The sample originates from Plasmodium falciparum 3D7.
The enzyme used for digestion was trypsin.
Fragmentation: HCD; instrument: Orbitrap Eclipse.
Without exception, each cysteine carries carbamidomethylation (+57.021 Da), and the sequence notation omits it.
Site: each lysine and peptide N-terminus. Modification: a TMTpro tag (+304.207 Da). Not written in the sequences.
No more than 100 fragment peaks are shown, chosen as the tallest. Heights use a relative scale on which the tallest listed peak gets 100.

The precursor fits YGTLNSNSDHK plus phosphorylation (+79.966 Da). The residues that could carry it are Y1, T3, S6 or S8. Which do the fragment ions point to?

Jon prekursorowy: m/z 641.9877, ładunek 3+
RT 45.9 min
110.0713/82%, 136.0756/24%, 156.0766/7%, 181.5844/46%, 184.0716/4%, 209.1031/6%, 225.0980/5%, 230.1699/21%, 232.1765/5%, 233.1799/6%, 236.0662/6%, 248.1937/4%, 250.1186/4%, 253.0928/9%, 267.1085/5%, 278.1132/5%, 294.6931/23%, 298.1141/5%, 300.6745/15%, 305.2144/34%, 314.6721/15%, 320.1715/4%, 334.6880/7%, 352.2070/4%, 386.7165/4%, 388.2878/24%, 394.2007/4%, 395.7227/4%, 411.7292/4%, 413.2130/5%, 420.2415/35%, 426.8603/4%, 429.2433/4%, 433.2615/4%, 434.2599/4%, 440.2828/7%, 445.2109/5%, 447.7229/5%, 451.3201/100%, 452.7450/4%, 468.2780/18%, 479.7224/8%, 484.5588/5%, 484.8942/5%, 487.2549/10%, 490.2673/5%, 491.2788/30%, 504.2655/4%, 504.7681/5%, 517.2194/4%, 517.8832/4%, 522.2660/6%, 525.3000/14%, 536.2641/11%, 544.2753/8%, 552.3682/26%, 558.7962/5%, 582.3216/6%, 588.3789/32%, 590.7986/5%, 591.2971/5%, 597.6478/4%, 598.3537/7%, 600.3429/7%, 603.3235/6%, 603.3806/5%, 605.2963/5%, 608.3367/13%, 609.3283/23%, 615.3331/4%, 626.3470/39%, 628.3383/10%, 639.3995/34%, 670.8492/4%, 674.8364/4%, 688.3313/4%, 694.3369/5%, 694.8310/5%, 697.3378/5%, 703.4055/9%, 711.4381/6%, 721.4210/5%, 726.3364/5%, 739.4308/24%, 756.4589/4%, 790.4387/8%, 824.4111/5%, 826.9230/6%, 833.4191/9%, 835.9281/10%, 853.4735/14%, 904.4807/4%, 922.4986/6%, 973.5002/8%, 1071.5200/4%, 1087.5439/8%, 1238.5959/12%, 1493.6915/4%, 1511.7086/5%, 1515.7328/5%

For y4^2+ at 395.7227, y5^2+ at 452.7450 and y4 at 790.4387, S6 gives a match and placement on S8 gives none. S6 accounts for b3 at 626.3470, b4 at 739.4308 and b5 at 853.4735, which T3 cannot do. Placement on S6 fits b1 at 468.2780, b3 at 626.3470 and b4 at 739.4308; placement on Y1 does not. S6 bears the modification, and the peptide is YGTLNS[Phospho]NSDHK.

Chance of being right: 99%
Assigned peaks: {"110.0713": "Imm-H", "136.0756": "Imm-Y", "225.0980": "internal DH-CO", "253.0928": "internal DH", "294.6931": "y2^2+", "305.2144": "cleaved tag", "352.2070": "y3^2+", "386.7165": "y4-H2O^2+", "395.7227": "y4^2+", "440.2828": "a1", "451.3201": "y1", "452.7450": "y5^2+", "468.2780": "b1", "487.2549": "y6-H3PO4^2+", "525.3000": "b2", "544.2753": "y7-H3PO4^2+", "588.3789": "y2", "598.3537": "a3", "608.3367": "b3-H2O", "609.3283": "precursor-H3PO4^3+", "626.3470": "b3", "688.3313": "b10-H3PO4^2+", "703.4055": "y3", "711.4381": "a4", "721.4210": "b4-H2O", "739.4308": "b4", "790.4387": "y4", "853.4735": "b5", "904.4807": "y5", "922.4986": "b6-H3PO4", "973.5002": "y6-H3PO4", "1087.5439": "y7-H3PO4", "1238.5959": "b9-H3PO4"}